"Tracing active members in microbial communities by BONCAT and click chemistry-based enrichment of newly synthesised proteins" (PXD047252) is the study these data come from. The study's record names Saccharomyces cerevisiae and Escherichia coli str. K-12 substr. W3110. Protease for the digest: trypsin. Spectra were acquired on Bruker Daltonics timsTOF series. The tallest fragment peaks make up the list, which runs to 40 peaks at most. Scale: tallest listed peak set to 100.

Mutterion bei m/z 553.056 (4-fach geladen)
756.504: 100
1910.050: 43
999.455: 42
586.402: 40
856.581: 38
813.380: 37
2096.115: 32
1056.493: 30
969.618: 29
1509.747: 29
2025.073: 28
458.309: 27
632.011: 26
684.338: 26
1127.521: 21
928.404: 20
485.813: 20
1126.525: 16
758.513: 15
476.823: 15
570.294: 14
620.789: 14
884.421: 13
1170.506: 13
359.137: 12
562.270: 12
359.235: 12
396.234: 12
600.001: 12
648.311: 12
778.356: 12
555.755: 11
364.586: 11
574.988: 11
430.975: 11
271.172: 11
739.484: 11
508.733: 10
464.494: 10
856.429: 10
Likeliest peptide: LADLRGQNEDQNVGIKVALR (prob. 0.90)
Mods: none
Intensity explained: 38%
Bonds covered: 8 of 19
Organism: Escherichia coli
Neutral mass: 2208.195 Da
Stretches of unproven order: L4-Q11, N12-V13, G14-I15, A18-R20
Explained peaks:
271.172 y2-NH3+
359.235 y3+
458.309 y4+
586.402 y5+
739.484 y7-NH3+
756.504 y7+
969.618 y9+
1910.050 y17+
2025.073 y18+
2096.115 y19+